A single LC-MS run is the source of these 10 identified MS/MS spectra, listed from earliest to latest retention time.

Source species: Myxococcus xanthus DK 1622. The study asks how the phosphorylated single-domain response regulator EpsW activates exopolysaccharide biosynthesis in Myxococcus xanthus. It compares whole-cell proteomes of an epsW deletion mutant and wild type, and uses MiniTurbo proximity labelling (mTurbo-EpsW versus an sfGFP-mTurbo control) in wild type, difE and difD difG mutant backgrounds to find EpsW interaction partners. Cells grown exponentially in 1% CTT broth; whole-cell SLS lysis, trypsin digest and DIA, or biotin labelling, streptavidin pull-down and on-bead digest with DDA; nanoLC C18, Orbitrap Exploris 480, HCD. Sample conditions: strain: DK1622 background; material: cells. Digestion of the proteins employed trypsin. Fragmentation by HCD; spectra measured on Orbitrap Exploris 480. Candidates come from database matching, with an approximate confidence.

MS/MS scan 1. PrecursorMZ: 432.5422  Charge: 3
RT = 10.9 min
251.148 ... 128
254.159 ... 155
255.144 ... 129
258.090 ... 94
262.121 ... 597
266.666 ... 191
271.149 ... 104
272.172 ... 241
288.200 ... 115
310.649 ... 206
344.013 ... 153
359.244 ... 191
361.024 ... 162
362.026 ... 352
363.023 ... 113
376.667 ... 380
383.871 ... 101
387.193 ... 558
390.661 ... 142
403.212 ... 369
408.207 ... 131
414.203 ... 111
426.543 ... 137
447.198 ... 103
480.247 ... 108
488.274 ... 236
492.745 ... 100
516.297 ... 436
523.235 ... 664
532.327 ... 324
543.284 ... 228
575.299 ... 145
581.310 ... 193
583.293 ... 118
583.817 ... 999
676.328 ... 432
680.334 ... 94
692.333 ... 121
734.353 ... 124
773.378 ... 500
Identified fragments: 272.172 (y2), 403.212 (y3), 516.297 (y4), 676.328 (y5), 773.378 (y6), 387.193 (y6²⁺), 271.149 (b3), 408.207 (b4), 523.235 (b5), 262.121 (b5²⁺), 310.649 (b6²⁺), 390.661 (b7²⁺), 447.198 (b8²⁺), 254.159 (y2-H2O), 255.144 (y2-NH3), 426.543 (prec-H2O³⁺), 258.090 (internal PC(cam))
Proposed peptide: GGRHDPC(cam)IMPR
Match probability: 99%
Other candidates: nothing close
Residues the ladder does not order: G1-R3, P10-R11

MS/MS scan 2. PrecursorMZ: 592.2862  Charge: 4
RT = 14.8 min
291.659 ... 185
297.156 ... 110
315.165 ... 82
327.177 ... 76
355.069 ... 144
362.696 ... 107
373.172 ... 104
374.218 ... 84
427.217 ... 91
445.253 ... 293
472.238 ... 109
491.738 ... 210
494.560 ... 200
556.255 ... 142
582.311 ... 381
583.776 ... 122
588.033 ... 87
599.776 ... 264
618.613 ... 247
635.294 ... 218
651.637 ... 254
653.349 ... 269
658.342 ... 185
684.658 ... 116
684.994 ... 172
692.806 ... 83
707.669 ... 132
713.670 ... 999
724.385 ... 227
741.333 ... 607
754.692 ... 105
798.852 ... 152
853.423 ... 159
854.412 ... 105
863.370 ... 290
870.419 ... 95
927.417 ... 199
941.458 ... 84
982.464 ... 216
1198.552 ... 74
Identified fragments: 374.218 (y3), 445.253 (y4), 582.311 (y5), 291.659 (y5²⁺), 653.349 (y6), 327.177 (y6²⁺), 724.385 (y7), 362.696 (y7²⁺), 853.423 (y8), 427.217 (y8²⁺), 982.464 (y9), 491.738 (y9²⁺), 556.255 (y10²⁺), 1198.552 (y11), 599.776 (y11²⁺), 635.294 (y12²⁺), 692.806 (y13²⁺), 741.333 (y14²⁺), 494.560 (y14³⁺), 798.852 (y15²⁺), 863.370 (y16²⁺), 927.417 (y17²⁺), 618.613 (y17³⁺), 651.637 (y18³⁺), 684.658 (y19³⁺), 713.670 (y20³⁺), 315.165 (b3), 707.669 (b20³⁺), 297.156 (b3-H2O), 588.033 (prec-NH3⁴⁺), 373.172 (internal KED), 472.238 (internal VKED), 684.994 (y19³⁺ isotope)
Proposed peptide: NLSVVKEDPDASEEEAAHAQAR
Match probability: 99%
Other candidates: nothing close
Residues the ladder does not order: N1-L2, A21-R22

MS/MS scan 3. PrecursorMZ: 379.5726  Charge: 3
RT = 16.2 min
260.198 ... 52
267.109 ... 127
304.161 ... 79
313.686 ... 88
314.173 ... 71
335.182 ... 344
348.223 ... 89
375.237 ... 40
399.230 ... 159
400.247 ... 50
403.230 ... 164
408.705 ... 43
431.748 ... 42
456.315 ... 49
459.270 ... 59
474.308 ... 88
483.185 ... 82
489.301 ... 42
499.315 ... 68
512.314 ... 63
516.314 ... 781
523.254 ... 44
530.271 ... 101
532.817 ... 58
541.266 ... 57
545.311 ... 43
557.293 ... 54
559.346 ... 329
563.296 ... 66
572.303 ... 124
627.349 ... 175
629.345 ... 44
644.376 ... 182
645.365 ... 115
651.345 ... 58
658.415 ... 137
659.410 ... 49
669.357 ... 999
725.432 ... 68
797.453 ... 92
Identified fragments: 572.303 (y5), 669.357 (y6), 335.182 (y6²⁺), 797.453 (y7), 399.230 (y7²⁺), 512.314 (y9²⁺), 651.345 (y6-H2O), 523.254 (internal PPEAQ)
Proposed peptide: LIIKPPEAQK
Match probability: 90%
Other candidates: nothing close
Residues the ladder does not order: P6-K10

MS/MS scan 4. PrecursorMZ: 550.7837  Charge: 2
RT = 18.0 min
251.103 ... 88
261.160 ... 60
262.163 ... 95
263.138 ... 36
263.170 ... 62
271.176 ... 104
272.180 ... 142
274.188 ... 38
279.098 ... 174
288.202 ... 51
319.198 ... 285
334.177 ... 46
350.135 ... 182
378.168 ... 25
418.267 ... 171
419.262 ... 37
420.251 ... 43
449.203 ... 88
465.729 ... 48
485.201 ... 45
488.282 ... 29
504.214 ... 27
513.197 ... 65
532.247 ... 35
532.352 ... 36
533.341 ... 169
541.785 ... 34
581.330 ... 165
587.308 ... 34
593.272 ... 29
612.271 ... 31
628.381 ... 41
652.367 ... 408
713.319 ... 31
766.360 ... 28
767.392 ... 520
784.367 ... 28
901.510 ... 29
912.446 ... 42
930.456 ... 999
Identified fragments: 319.198 (y3), 418.267 (y4), 581.330 (y5), 652.367 (y6), 767.392 (y7), 930.456 (y8), 465.729 (y8²⁺), 334.177 (b3), 449.203 (b4), 912.446 (y8-H2O), 541.785 (prec-H2O²⁺), 251.103 (internal YD-CO), 263.138 (internal VY), 279.098 (internal YD), 350.135 (internal YDA), 378.168 (internal VYD), 513.197 (internal YDAY)
Proposed peptide: AVYDAYVTAK
Match probability: 99%
Other candidates: nothing close
Residues the ladder does not order: A1-V2, T8-K10

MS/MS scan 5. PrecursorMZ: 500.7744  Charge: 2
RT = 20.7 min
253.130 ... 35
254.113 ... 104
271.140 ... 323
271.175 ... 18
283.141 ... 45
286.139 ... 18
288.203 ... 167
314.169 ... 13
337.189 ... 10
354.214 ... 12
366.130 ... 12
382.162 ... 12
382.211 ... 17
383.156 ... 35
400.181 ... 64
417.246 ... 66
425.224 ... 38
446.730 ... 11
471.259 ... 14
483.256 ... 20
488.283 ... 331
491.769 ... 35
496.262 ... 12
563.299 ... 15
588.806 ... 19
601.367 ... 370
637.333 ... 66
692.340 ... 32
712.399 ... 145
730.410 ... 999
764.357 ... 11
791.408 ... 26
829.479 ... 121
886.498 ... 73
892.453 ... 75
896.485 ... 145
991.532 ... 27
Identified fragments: 288.203 (y2), 417.246 (y3), 488.283 (y4), 601.367 (y5), 730.410 (y6), 829.479 (y7), 886.498 (y8), 271.140 (b3), 400.181 (b4), 271.175 (y2-NH3), 471.259 (y4-NH3), 712.399 (y6-H2O), 253.130 (b3-H2O), 254.113 (b3-NH3), 383.156 (b4-NH3), 491.769 (prec-H2O²⁺), 286.139 (internal GVE), 314.169 (internal EIA)
Proposed peptide: NGVEIAELR
Match probability: 99%
Other candidates: nothing close
Residues the ladder does not order: L8-R9
Likely interfering peptide: DLPNAVTVEEMRK (3+, m/z 501.26): 563.299 (y4), 692.340 (y5), 791.408 (y6), 892.453 (y7)

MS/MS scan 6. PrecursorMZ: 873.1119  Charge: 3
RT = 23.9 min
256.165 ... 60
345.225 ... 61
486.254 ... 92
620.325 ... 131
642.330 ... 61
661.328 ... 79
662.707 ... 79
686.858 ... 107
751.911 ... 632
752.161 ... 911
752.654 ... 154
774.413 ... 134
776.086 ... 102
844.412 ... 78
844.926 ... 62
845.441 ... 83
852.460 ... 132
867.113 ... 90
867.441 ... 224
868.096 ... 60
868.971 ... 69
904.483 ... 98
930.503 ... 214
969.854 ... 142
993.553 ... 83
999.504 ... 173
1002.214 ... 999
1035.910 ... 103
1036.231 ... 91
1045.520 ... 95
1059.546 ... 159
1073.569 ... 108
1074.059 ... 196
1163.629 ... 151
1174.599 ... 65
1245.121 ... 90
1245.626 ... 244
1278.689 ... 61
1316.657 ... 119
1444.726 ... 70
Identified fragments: 661.328 (y6), 774.413 (y7), 930.503 (y9), 1059.546 (y10), 1245.626 (y11), 1316.657 (y12), 1444.726 (y13), 999.504 (y18²⁺), 1245.121 (y23²⁺), 620.325 (b6), 1045.520 (b10), 686.858 (b13²⁺), 844.412 (b15²⁺), 642.330 (b12-H2O²⁺), 867.113 (prec-H2O³⁺), 867.441 (prec-NH3³⁺)
Proposed peptide: KSTTTTPEAQKQAWEGVLNSAVDR
Match probability: 90%
Other candidates: nothing close
Residues the ladder does not order: S2-T6, P7-Q10, G16-V17, N19-R24

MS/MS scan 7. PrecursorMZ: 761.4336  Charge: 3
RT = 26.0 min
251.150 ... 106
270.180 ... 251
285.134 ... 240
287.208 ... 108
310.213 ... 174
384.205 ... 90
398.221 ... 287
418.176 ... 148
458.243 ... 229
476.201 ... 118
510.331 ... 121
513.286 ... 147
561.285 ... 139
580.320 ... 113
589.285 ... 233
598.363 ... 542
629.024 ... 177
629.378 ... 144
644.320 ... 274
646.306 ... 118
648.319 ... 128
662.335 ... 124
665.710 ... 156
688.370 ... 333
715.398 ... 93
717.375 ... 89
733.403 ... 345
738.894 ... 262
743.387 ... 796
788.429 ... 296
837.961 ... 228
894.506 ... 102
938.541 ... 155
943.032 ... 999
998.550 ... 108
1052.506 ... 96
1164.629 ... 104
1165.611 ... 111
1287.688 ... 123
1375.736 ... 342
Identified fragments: 598.363 (y5), 938.541 (y8), 1164.629 (y10), 1375.736 (y12), 688.370 (y12²⁺), 738.894 (y13²⁺), 788.429 (y14²⁺), 837.961 (y15²⁺), 894.506 (y16²⁺), 943.032 (y17²⁺), 270.180 (b3), 998.550 (y18-NH3²⁺), 310.213 (internal PLV), 510.331 (internal PLVVT)
Proposed peptide: AVVQPLVVTPNPEPKDPINVR
Match probability: 99%
Other candidates: nothing close
Residues the ladder does not order: A1-V3, P10-N11, P12-E13, P14-D16, P17-R21

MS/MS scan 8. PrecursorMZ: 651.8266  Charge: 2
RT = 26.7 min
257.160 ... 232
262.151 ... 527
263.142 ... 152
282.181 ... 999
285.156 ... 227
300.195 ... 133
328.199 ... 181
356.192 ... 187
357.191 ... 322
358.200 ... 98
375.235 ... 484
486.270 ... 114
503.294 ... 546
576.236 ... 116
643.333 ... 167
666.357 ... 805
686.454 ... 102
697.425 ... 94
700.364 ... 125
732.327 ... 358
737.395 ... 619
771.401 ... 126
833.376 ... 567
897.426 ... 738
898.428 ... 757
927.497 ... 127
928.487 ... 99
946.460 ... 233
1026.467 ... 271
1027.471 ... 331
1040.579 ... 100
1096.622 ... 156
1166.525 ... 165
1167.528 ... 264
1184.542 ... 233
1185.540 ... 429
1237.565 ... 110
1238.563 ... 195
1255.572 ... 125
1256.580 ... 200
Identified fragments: 576.236 (y5), 732.327 (y7), 833.376 (y8), 946.460 (y9), 357.191 (b3)
Proposed peptide: LGWLTGVDDNGR
Match probability: 90%
Other candidates: nothing close
Residues the ladder does not order: L1-W3, G6-V7, D8-R12
Likely interfering peptide: VTVIGGGLAGTEC(cam)AYQLSR (3+, m/z 651.33): 262.151 (y2), 375.235 (y3), 503.294 (y4), 666.357 (y5), 697.425 (b8), 737.395 (y6), 897.426 (y7), 1026.467 (y8), 1184.542 (y10), 1255.572 (y11)

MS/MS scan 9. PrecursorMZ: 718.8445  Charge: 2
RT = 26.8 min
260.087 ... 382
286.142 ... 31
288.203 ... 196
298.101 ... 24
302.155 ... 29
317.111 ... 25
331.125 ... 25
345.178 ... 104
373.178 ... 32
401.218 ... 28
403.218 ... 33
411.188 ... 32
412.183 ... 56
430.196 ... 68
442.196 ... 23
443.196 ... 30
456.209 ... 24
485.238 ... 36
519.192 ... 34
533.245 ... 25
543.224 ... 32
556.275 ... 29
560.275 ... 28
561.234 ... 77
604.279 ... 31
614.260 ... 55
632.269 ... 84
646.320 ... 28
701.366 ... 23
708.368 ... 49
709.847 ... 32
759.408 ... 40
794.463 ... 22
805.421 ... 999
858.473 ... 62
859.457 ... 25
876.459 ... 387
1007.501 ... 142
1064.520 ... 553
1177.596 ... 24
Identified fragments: 288.203 (y2), 708.368 (y6), 805.421 (y7), 403.218 (y7²⁺), 876.459 (y8), 1007.501 (y9), 1064.520 (y10), 1177.596 (y11), 260.087 (b3), 373.178 (b4), 430.196 (b5), 561.234 (b6), 632.269 (b7), 412.183 (b5-H2O), 543.224 (b6-H2O), 614.260 (b7-H2O), 345.178 (a4), 604.279 (a7), 709.847 (prec-H2O²⁺), 286.142 (internal GDI), 302.155 (internal IGM)
Proposed peptide: SGDIGMAPGTFDLR
Match probability: 99%
Other candidates: nothing close
Residues the ladder does not order: S1-D3, G9-D12, L13-R14

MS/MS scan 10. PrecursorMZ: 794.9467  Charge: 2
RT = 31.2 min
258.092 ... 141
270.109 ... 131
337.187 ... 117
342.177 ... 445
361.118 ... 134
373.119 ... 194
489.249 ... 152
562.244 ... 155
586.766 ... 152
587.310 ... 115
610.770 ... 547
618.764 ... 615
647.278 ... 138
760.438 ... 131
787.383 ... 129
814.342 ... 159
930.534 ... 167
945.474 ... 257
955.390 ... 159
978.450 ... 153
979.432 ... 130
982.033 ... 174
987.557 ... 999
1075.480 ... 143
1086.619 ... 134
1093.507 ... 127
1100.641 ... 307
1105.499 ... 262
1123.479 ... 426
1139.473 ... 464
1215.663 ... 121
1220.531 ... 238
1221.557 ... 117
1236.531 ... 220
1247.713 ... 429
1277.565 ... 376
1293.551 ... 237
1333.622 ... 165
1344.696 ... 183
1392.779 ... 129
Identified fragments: 760.438 (y7), 930.534 (y9), 987.557 (y10), 1100.641 (y11), 1247.713 (y12), 342.177 (b3), 489.249 (b4)
Proposed peptide: NNIFIGGLSSQALVR
Match probability: 90%
Other candidates: nothing close
Residues the ladder does not order: N1-I3, G7-L8, S9-R15